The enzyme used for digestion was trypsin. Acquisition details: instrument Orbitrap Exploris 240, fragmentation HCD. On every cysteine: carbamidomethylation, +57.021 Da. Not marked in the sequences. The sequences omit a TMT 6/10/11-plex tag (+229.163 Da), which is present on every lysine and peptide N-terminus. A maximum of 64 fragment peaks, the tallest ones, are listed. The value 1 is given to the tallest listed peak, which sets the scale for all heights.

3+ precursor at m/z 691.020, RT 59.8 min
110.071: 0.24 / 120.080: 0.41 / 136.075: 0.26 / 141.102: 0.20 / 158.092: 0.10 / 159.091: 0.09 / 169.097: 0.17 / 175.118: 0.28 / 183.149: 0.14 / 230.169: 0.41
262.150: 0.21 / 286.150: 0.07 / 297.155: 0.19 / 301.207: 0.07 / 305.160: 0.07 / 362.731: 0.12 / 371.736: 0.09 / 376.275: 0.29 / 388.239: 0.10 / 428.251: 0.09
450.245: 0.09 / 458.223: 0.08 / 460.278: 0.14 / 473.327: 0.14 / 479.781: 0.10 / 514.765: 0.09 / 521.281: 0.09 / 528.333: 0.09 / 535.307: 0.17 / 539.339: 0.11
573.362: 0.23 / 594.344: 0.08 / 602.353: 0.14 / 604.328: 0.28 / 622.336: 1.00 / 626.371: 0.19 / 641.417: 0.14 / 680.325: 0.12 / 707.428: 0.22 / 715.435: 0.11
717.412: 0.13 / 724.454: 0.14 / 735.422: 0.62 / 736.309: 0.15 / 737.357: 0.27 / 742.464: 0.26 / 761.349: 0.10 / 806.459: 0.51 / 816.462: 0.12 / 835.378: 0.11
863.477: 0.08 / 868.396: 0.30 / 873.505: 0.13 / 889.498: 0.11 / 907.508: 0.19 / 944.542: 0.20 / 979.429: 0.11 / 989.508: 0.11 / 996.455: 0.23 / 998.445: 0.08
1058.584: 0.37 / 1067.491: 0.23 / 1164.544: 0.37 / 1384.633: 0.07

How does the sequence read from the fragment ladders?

The precursor has m/z 691.020 and charge 3+, which gives a neutral mass of 2070.038 Da.

y ions in order from the C-terminus, measured from water plus a proton (19.018):
y1 175.118: +156.100 = R
y3 450.245: +275.127 = a gap that may be F + Q (this step gives no order)
y4 521.281: +71.036 = A
y6 737.357: +216.076 = a gap that may be D + T, or E + S (this step gives no order)
y7 868.396: +131.039 = M
y8 996.455: +128.059 = Q
y9 1067.491: +71.036 = A
y10 1164.544: +97.053 = P
What is left from the last y ion to MH+: 906.50 = residues not identified by this step

Here is the b series, read from the N-terminus and starting from a proton (1.007):
b1 301.207: +300.200 = A with the terminal +229.16
b2 388.239: +87.032 = S
b3 535.307: +147.068 = F
b4 622.336: +87.029 = S
b5 735.422: +113.086 = L/I
b6 806.459: +71.037 = A
b7 907.508: +101.049 = T

Sequence with mass gaps: ASFSLATPAQM<gap 216.076>A<gap 275.127>R. Each L may be isoleucine.

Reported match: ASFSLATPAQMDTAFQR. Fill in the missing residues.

- DT: calculated 216.075, observed 216.076
- FQ: calculated 275.127, observed 275.127
Its calculated mass is 2070.041 Da, and the precursor gives 2070.038.

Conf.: 98%
Peak annotations:
- 175.118: y(1)+
- 450.245: y(3)+
- 521.281: y(4)+
- 737.357: y(6)+
- 868.396: y(7)+
- 996.455: y(8)+
- 1067.491: y(9)+
- 1164.544: y(10)+
- 301.207: b(1)+
- 388.239: b(2)+
- 535.307: b(3)+
- 622.336: b(4)+
- 735.422: b(5)+
- 806.459: b(6)+
- 907.508: b(7)+
- 158.092: y(1)-NH3+
- 286.150: y(2)-NH3+
- 979.429: y(8)-NH3+
- 604.328: b(4)-H2O+
- 717.412: b(5)-H2O+
- 889.498: b(7)-H2O+
- 594.344: a(4)+
- 707.428: a(5)+
- 141.102: PA-CO internal
- 169.097: PA internal
- 297.155: PAQ internal
- 120.080: imm. F
- 230.169: intact tag